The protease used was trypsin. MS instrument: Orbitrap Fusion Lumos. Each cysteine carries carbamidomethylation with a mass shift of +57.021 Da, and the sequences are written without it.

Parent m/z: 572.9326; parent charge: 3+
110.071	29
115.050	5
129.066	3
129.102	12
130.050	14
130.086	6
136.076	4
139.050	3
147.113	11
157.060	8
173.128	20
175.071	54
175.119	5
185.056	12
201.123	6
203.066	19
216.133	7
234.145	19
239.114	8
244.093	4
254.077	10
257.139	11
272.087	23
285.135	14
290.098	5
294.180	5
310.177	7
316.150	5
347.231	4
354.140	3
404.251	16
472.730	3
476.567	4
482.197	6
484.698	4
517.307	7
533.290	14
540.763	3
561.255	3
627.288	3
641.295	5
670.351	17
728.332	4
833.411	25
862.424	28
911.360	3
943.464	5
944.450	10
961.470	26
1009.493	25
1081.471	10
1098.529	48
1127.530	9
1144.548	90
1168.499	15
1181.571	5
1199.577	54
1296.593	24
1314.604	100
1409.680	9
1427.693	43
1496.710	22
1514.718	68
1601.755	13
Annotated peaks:
- 147.113: y1
- 234.145: y2
- 347.231: y3
- 404.251: y4
- 533.290: y5
- 670.351: y6
- 833.411: y7
- 961.470: y8
- 1098.529: y9
- 1199.577: y10
- 1314.604: y11
- 1427.693: y12
- 476.567: y12^3
- 1514.718: y13
- 1601.755: y14
- 203.066: b2
- 290.098: b3
- 129.102: y1-H2O
- 130.086: y1-NH3
- 216.133: y2-H2O
- 943.464: y8-H2O
- 944.450: y8-NH3
- 472.730: y8-NH3^2
- 540.763: y9-H2O^2
- 1181.571: y10-H2O
- 1296.593: y11-H2O
- 1409.680: y12-H2O
- 1496.710: y13-H2O
- 185.056: b2-H2O
- 272.087: b3-H2O
- 175.071: a2
- 173.128: internal SI-CO
- 201.123: internal SI
- 239.114: internal TH
- 316.150: internal SID
- 354.140: internal DTH
- 482.197: internal DTHQ
- 110.071: imm(H)
- 136.076: imm(Y)
Putative peptide: DSSIDTHQYHEGLSK
Assignment confidence: 0.99
Chemical formula: C72H109N21O28
Precursor mass error: +0.5 ppm
Share of listed intensity explained: 72%
Cleavages seen: 14 of 14
Observed mass: 1715.776 Da